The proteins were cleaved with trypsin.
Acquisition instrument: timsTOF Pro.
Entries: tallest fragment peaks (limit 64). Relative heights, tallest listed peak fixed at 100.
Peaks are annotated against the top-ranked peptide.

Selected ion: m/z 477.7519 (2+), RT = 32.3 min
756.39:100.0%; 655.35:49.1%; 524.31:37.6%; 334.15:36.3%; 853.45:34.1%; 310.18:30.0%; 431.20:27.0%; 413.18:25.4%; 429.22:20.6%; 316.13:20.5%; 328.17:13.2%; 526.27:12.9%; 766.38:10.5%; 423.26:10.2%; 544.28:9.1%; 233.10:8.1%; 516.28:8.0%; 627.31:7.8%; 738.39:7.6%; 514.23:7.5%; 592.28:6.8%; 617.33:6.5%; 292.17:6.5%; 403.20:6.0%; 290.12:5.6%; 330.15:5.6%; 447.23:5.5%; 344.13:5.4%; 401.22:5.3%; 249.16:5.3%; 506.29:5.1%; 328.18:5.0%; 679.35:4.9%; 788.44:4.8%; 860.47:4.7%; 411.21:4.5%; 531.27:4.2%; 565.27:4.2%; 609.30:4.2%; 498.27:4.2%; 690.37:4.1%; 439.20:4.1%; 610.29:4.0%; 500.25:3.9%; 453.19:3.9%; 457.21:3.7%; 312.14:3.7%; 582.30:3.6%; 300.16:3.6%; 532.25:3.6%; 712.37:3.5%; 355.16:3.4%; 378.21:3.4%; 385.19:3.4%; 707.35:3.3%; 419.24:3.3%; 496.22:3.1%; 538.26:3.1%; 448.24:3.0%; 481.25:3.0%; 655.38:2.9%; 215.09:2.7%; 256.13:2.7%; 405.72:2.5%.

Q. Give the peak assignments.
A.
y2 +YK	310.18
y3 +L	423.26
y4 +T	524.31
y5 +M	655.35
y5^2	328.18
y6 +T	756.39
y7 +P	853.45
b3 +TPT	300.16
b4 +M	431.20
b5 +T	532.25
y2-H2O	292.17
y4-H2O	506.29
y6-H2O	738.39
b4-H2O	413.18
b5-H2O	514.23
b6-H2O	627.31
a4	403.20
int TM-H2O	215.09
int TM	233.10
int PTM-H2O	312.14
int TMT-H2O	316.13
int PTM	330.15
int TMT	334.15
int TMTL	447.23
int PTMTL	544.28

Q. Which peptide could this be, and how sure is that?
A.
1. TPTMTLYK: very strong

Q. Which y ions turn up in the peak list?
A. y2, y3, y4, y5, y6 and y7.

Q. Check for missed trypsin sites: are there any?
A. No missed cleavages.